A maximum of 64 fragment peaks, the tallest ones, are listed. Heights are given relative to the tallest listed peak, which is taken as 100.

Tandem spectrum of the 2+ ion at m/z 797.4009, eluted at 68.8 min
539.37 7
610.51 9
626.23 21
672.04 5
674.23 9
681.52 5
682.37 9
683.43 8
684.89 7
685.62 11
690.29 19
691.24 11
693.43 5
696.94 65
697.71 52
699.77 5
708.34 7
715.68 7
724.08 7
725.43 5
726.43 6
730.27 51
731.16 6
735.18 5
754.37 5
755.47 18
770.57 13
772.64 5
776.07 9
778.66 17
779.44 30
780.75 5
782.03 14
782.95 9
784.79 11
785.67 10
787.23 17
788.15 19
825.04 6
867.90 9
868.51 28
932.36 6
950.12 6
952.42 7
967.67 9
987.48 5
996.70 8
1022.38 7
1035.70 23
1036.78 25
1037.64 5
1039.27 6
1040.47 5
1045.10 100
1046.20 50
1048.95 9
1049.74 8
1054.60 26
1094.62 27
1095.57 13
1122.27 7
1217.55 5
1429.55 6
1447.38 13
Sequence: STSTYSVIESESGLK[Label:13C(6)]
Estimated probability: 90%
Other possibilities: none close
Molecular formula: C61[13C]6H110N16O28
Precursor mass error: -0.3 ppm
Intensity explained: 13%
Backbone bonds with an ion: 7 of 14
Protein: Uncharacterized membrane protein TOS7 (TOS7, Q08157)
Protein positions: 306-320
Species: Saccharomyces cerevisiae
Observed mass: 1592.787 Da
Interpreted peaks:
539.37 7 y5
610.51 9 ?
626.23 21 y6
672.04 5 ?
674.23 9 ?
681.52 5 ?
682.37 9 ?
683.43 8 ?
684.89 7 ?
685.62 11 ?
690.29 19 ?
691.24 11 ?
693.43 5 ?
696.94 65 ?
697.71 52 ?
699.77 5 ?
708.34 7 b7-18
715.68 7 ?
724.08 7 ?
725.43 5 ?
726.43 6 b7
730.27 51 ?
731.16 6 ?
735.18 5 ?
754.37 5 ?
755.47 18 y7
770.57 13 ?
772.64 5 ?
776.07 9 ?
778.66 17 ?
779.44 30 ?
780.75 5 ?
782.03 14 ?
782.95 9 ?
784.79 11 ?
785.67 10 ?
787.23 17 ?
788.15 19 ?
825.04 6 ?
867.90 9 ?
868.51 28 y8
932.36 6 ?
950.12 6 ?
952.42 7 ?
967.67 9 y9
987.48 5 ?
996.70 8 ?
1022.38 7 ?
1035.70 23 ?
1036.78 25 ?
1037.64 5 ?
1039.27 6 ?
1040.47 5 ?
1045.10 100 ?
1046.20 50 ?
1048.95 9 ?
1049.74 8 ?
1054.60 26 y10
1094.62 27 ?
1095.57 13 ?
1122.27 7 ?
1217.55 5 y11
1429.55 6 ?
1447.38 13 ?

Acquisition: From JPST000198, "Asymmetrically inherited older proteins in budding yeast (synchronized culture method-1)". Derived from Saccharomyces cerevisiae. Sample conditions: material: daughter cells; treatment: alpha-factor synchronization; time: one cell cycle after G1 release; fraction: fraction 5. Enzyme used for proteolysis: trypsin. The measurements were made on LTQ Orbitrap. MS2 resolution: low (0.5 m/z tolerance).